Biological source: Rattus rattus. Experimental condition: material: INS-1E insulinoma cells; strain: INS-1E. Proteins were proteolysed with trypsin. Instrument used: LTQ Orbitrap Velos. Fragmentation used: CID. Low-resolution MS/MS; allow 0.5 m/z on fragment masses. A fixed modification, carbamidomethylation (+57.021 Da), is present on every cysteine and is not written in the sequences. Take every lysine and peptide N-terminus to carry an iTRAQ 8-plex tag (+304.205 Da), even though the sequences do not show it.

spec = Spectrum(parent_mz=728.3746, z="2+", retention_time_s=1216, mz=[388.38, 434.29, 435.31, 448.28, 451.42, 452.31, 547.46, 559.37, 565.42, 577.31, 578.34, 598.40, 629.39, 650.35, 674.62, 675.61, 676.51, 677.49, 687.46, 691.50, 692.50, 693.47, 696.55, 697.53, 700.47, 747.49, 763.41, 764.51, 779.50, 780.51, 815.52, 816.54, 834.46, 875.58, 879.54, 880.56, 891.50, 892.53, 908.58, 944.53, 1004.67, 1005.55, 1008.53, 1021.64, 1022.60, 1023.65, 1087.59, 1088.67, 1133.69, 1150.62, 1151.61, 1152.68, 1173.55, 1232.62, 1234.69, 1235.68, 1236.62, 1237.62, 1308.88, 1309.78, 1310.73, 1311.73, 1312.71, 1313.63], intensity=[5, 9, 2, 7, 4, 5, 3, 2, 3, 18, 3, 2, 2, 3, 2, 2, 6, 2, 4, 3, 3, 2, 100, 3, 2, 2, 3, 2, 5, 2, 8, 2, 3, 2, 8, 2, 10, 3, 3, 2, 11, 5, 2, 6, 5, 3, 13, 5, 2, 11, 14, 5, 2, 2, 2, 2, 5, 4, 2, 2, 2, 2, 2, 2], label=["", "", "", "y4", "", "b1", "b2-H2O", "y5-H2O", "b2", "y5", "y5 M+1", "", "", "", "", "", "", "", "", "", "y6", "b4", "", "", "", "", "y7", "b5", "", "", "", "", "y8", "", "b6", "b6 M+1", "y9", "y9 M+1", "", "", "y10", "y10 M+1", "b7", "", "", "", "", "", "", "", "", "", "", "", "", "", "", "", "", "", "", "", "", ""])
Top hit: M[+15.9949]LGAADESSVR
Confidence in the match: almost certain
Other contenders: none
Modified residues: oxidation on M1; Calculated mass: 1454.7342 Da; Intensity explained: 27%; Order not fixed by the main ion series: S8-R11